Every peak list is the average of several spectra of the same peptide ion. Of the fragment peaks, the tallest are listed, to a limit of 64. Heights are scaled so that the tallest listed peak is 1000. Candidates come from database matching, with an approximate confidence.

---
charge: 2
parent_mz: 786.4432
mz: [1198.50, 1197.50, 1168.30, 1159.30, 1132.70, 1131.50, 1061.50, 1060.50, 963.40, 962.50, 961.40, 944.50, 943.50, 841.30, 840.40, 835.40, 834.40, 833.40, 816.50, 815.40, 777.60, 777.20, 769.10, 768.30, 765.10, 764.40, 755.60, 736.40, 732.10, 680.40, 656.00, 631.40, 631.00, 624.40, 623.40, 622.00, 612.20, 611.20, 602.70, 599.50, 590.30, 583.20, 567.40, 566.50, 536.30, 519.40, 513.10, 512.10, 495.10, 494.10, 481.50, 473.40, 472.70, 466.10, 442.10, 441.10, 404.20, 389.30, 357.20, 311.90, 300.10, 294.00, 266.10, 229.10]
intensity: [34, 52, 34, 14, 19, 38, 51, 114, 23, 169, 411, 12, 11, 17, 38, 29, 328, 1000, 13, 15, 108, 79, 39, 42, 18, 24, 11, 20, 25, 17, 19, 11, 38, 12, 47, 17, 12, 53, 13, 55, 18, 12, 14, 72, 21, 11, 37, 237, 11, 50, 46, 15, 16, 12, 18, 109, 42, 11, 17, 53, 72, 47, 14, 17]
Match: Q[Gln->pyro-Glu]TVEAVKPLSFTLR [near certain, 99%]
Modified residues: cyclisation to pyroglutamate on Q1
Chemical formula: C72H118N18O21
Matched intensity: 73%
Cleavages seen: 8 of 13
Species: Escherichia coli
Order not shown by the fragments: Q1-V3, F11-R14
Labelled peaks:
536.30 y4
623.40 y5
736.40 y6
833.40 y7
961.40 y8
1060.50 y9
1131.50 y10
311.90 b3
441.10 b4
512.10 b5
611.20 b6
294.00 b3-18
494.10 b5-18
777.60 prec-18^2
442.10 b4 isotope
513.10 b5 isotope
612.20 b6 isotope
624.40 y5 isotope
834.40 y7 isotope
962.50 y8 isotope
1061.50 y9 isotope
1132.70 y10 isotope

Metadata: Derived from Escherichia coli. Fragmentation = CID. Fragment m/z values are accurate only to about 0.5.